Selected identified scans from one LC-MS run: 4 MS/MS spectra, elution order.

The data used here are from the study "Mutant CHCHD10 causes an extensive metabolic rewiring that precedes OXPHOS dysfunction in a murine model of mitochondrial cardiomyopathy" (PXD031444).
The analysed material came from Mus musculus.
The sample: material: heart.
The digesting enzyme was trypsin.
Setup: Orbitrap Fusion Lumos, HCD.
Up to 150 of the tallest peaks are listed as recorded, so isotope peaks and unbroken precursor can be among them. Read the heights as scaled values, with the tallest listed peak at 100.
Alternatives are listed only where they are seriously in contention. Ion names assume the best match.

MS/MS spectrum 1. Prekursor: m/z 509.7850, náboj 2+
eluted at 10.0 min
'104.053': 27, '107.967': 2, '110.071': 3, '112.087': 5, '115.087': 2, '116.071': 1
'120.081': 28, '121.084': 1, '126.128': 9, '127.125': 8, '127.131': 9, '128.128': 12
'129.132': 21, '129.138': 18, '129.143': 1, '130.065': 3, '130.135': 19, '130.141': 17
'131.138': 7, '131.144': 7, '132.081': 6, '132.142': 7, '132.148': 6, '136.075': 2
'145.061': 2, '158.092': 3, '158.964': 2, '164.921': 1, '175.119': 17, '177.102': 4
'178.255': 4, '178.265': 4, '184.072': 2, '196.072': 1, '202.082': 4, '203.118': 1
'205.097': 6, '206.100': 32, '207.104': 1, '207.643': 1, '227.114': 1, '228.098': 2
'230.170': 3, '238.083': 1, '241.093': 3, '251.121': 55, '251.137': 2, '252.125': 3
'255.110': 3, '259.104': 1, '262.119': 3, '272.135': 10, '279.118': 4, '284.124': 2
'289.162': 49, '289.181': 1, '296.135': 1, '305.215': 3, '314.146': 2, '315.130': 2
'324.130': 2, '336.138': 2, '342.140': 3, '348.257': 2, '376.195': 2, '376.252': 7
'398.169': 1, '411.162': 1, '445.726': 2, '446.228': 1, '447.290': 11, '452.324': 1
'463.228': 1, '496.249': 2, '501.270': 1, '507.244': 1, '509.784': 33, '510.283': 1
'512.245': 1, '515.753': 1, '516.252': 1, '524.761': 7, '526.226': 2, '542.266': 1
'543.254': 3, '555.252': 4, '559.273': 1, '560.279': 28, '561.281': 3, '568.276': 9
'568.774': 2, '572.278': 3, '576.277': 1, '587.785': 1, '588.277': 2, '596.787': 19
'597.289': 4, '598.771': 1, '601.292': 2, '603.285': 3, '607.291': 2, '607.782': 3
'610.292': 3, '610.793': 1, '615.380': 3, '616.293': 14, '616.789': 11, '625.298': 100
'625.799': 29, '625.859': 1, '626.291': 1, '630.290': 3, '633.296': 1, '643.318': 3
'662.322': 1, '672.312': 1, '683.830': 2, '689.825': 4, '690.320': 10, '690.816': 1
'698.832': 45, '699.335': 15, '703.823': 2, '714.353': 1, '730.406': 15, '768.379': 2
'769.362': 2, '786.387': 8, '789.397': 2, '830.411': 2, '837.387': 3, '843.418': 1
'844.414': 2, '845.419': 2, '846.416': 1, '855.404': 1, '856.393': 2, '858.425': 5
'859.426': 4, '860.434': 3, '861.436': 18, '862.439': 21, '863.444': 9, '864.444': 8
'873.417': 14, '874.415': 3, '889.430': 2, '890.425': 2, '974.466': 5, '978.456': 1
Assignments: y1 +R (175.119) | y2 +N (289.162) | y5 +PAD (572.278) | y6 +A (643.318) | b1 +[TMTpro]-A (376.252) | b2 +A (447.290) | b4 +PA (615.380) | b5 +D (730.406) | y1-NH3 (158.092) | y2-NH3 (272.135) | y5-NH3 (555.252) | y6-NH3 (626.291) | a1 (348.257) | precursor-NH3^2 (501.270) | precursor^2 (509.784) | int PAD (284.124) | int PADN (398.169) | Imm-R-NH3 (112.087) | cleaved tag (305.215) | tag reporter (126.128) | tag reporter (127.125) | tag reporter (127.131) | tag reporter (128.128) | tag reporter (129.132) | tag reporter (129.138) | tag reporter (129.143) | tag reporter (130.135) | tag reporter (130.141) | tag reporter (131.138) | tag reporter (131.144) | tag reporter (132.142) | tag reporter (132.148) | precursor^2 iso1 (510.283)
Suggested sequence: [TMTpro]-AAPADNR
Confidence in the match: 0.98
Mods: a TMTpro tag on the N-terminus
Order taken from the database: P3-A4

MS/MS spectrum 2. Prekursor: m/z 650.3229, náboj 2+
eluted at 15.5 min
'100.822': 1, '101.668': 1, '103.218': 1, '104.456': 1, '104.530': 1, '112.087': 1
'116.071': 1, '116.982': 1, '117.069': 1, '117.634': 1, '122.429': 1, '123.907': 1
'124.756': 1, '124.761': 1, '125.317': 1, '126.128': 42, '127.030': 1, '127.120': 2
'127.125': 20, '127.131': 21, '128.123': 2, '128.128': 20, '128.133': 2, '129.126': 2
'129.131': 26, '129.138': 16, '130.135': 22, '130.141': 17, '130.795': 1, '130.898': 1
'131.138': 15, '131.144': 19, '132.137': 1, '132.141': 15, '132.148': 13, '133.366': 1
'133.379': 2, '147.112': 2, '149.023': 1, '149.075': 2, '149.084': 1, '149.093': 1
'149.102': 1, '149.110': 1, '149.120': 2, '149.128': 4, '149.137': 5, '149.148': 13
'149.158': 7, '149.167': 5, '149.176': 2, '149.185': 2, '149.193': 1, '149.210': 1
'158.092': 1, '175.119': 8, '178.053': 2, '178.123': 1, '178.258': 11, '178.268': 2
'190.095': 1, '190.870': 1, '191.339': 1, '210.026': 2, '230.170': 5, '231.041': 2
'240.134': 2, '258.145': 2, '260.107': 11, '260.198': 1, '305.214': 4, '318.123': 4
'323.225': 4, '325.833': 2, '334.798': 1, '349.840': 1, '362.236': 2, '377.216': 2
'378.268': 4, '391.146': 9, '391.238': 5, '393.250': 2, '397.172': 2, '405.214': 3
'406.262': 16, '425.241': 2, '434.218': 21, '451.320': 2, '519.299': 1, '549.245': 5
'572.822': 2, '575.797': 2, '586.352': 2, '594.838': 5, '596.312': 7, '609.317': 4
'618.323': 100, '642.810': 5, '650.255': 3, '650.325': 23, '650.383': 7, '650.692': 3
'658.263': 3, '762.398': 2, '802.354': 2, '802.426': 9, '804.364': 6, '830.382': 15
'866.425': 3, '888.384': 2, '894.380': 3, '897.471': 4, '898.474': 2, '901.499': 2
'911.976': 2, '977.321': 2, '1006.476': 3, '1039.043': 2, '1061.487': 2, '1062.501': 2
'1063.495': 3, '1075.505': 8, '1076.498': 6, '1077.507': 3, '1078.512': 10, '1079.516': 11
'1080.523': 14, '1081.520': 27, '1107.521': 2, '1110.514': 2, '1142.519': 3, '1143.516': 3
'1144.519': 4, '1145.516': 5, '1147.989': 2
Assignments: y1 +R (175.119) | y3 +VC[Carbamidomethyl] (434.218) | y4 +D (549.245) | y7 +PM[Oxidation]T (894.380) | b1 +[TMTpro]-T (406.262) | b5 (866.425) | y1-NH3 (158.092) | y2-NH3 (318.123) | y7-CH4SO (830.382) | b3-CH4SO (586.352) | b5-CH4SO (802.426) | b6-CH4SO (901.499) | b7-H2O (1107.521) | a1 (378.268) | precursor-CH4SO^2 (618.323) | precursor^2 (650.325) | Imm-R-NH3 (112.087) | cleaved tag (305.214) | tag reporter (126.128) | tag reporter (127.120) | tag reporter (127.125) | tag reporter (127.131) | tag reporter (128.123) | tag reporter (128.128) | tag reporter (128.133) | tag reporter (129.126) | tag reporter (129.131) | tag reporter (129.138) | tag reporter (130.135) | tag reporter (130.141) | tag reporter (131.138) | tag reporter (131.144) | tag reporter (132.137) | tag reporter (132.141) | tag reporter (132.148)
Suggested sequence: [TMTpro]-TPM[Oxidation]TDVC[Carbamidomethyl]R
Confidence in the match: 0.90
Mods: a TMTpro tag on the N-terminus, oxidation on M3 and carbamidomethylation on C7
Order taken from the database: P2-T4, V6-C7

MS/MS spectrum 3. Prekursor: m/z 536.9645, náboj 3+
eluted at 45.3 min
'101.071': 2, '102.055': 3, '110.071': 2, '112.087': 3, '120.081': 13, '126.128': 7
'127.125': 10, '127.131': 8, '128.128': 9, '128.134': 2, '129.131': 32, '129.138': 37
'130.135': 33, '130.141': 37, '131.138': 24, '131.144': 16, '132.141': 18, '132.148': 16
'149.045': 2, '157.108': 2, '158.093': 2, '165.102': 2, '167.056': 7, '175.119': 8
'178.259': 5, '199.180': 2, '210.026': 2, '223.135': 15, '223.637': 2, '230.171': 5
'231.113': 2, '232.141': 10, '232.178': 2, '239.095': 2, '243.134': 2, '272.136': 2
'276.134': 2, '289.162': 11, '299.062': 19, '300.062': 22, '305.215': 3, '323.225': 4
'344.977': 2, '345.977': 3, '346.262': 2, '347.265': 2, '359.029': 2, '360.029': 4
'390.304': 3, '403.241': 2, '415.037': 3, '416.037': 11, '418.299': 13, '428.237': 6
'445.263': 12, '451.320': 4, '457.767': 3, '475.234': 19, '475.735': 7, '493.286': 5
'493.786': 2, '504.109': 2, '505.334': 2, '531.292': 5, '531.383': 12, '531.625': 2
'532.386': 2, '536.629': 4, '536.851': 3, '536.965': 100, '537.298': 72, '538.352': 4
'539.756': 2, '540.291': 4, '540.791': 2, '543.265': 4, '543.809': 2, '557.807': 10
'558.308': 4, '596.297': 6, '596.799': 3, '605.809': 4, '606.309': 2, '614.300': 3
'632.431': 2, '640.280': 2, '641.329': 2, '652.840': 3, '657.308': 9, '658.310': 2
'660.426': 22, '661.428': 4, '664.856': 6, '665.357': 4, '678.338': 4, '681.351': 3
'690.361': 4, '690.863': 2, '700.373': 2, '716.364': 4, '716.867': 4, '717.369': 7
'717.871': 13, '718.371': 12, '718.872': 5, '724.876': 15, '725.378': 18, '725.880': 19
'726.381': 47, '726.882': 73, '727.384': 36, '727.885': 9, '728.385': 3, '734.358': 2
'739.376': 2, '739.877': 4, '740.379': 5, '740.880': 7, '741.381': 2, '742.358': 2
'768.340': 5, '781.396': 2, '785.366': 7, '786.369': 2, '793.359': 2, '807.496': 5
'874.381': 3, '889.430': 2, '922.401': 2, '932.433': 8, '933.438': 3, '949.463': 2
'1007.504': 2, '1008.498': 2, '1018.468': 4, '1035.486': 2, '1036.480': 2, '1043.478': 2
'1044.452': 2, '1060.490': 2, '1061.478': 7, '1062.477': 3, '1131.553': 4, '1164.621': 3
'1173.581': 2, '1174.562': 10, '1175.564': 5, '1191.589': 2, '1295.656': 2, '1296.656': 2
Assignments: y1 +R (175.119) | y2 +G (232.141) | y3 +G (289.162) | y4 +R (445.263) | y4^2 (223.135) | y8 (949.463) | y8^2 (475.234) | y9^2 +E (539.756) | y10 +L (1191.589) | y10^2 (596.297) | b1 +[TMTpro]-L (418.299) | b2 +L (531.383) | b3 +E (660.426) | b4 +F (807.496) | b7 +QND (1164.621) | y1-H2O (157.108) | y1-NH3 (158.093) | y3-NH3 (272.136) | y4-NH3 (428.237) | y5-NH3 (543.265) | y6-NH3 (657.308) | y7-NH3 (785.366) | y8-NH3 (932.433) | y9-H2O (1060.490) | y9-NH3 (1061.478) | y10-H2O (1173.581) | y10-NH3 (1174.562) | a1 (390.304) | a3 (632.431) | precursor-NH3^3 (531.292) | precursor^3 (536.965) | Imm-Q (101.071) | Imm-E (102.055) | Imm-R-NH3 (112.087) | Imm-F (120.081) | cleaved tag (305.215) | tag reporter (126.128) | tag reporter (127.125) | tag reporter (127.131) | tag reporter (128.128) | tag reporter (128.134) | tag reporter (129.131) | tag reporter (129.138) | tag reporter (130.135) | tag reporter (130.141) | tag reporter (131.138) | tag reporter (131.144) | tag reporter (132.141) | tag reporter (132.148) | y4^2 iso1 (223.637) | y8^2 iso1 (475.735) | precursor-NH3^3 iso1 (531.625) | b2 iso1 (532.386) | precursor^3 iso1 (537.298) | y10^2 iso1 (596.799) | y6-NH3 iso1 (658.310) | b3 iso1 (661.428) | y7-NH3 iso1 (786.369) | y8-NH3 iso1 (933.438) | y9-NH3 iso1 (1062.477) | y10-NH3 iso1 (1175.564)
Suggested sequence: [TMTpro]-LLEFQNDRGGR
Confidence in the match: 0.99
Mods: a TMTpro tag on the N-terminus
Order taken from the database: Q5-D7

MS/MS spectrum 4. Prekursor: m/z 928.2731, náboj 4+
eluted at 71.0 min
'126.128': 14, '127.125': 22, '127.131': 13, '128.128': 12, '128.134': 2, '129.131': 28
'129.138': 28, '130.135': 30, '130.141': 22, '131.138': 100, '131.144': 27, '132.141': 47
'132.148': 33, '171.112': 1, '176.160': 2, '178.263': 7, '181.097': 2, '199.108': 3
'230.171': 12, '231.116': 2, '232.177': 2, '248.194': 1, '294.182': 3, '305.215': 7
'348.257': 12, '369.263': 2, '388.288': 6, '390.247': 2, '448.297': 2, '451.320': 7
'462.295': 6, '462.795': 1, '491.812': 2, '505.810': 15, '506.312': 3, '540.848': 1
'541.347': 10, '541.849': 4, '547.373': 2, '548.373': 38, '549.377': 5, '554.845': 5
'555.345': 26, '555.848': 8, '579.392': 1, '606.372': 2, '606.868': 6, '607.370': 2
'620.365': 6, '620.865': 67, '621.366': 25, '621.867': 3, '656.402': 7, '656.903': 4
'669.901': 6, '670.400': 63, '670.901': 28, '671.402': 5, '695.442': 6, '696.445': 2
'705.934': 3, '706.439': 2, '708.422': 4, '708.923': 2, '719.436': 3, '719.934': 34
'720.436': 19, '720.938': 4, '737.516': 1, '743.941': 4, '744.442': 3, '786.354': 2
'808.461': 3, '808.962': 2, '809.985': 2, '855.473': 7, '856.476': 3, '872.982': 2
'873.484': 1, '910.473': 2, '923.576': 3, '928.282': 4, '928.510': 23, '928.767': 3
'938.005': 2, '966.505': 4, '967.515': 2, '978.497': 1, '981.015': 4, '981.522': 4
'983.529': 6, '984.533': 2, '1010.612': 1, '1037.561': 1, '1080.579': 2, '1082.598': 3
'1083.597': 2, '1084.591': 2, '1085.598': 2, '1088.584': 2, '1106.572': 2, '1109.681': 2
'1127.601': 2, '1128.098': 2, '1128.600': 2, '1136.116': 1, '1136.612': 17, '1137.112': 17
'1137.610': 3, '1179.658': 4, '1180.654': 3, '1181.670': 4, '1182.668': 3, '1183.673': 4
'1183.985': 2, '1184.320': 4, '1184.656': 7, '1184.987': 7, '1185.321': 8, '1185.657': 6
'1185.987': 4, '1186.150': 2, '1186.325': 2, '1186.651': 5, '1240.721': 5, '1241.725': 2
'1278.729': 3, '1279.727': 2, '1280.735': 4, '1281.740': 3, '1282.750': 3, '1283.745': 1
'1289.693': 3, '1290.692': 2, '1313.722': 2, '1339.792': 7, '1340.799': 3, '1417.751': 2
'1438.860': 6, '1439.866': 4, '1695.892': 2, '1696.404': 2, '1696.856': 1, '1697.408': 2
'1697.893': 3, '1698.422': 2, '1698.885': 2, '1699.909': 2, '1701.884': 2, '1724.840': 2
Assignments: y1 +K[TMTpro] (451.320) | y2 +P (548.373) | y3 +F (695.442) | y4 +C[Carbamidomethyl] (855.473) | y5 +Q (983.529) | y6^2 +K[TMTpro] (708.422) | y7^2 +A (743.941) | y8^2 +E (808.461) | y9^2 +E (872.982) | y11^2 +SE (981.015) | y12^2 +L (1037.561) | y14^2 +PT (1136.612) | b1 +[TMTpro]-K[TMTpro] (737.516) | b1^2 (369.263) | b3 +GE (923.576) | b3^2 (462.295) | b4 +S (1010.612) | b4^2 (505.810) | b5 +V (1109.681) | b5^2 (555.345) | b6 +M (1240.721) | b6^2 (620.865) | b7 +V (1339.792) | b7^2 (670.400) | b8 +V (1438.860) | b8^2 (719.934) | y5-NH3 (966.505) | y14-H2O^2 (1127.601) | b10-H2O^2 (809.985) | int PT-CO (171.112) | int PT-H2O (181.097) | int PT (199.108) | int VM (231.116) | cleaved tag (305.215) | tag reporter (126.128) | tag reporter (127.125) | tag reporter (127.131) | tag reporter (128.128) | tag reporter (128.134) | tag reporter (129.131) | tag reporter (129.138) | tag reporter (130.135) | tag reporter (130.141) | tag reporter (131.138) | tag reporter (131.144) | tag reporter (132.141) | tag reporter (132.148) | b3^2 iso1 (462.795) | b4^2 iso1 (506.312) | y2 iso1 (549.377) | b5^2 iso1 (555.848) | b6^2 iso1 (621.366) | b6^2 iso2 (621.867) | b7^2 iso1 (670.901) | b7^2 iso2 (671.402) | y3 iso1 (696.445) | y6^2 iso1 (708.923) | b8^2 iso1 (720.436) | b8^2 iso2 (720.938) | y7^2 iso1 (744.442) | y8^2 iso1 (808.962) | y4 iso1 (856.476) | y9^2 iso1 (873.484) | y5-NH3 iso1 (967.515) | y11^2 iso1 (981.522) | y5 iso1 (984.533) | y14-H2O^2 iso1 (1128.098) | y14-H2O^2 iso2 (1128.600) | y14^2 iso1 (1137.112) | y14^2 iso2 (1137.610) | b6 iso1 (1241.725) | b7 iso1 (1340.799) | b8 iso1 (1439.866)
Suggested sequence: [TMTpro]-K[TMTpro]GESVMVVPTLSEEEAK[TMTpro]QC[Carbamidomethyl]FPK[TMTpro]
Confidence in the match: 0.99
Mods: a TMTpro tag on the N-terminus, a TMTpro tag on K1, a TMTpro tag on K17, carbamidomethylation on C19 and a TMTpro tag on K22
Order taken from the database: G2-E3, P9-T10, S12-E13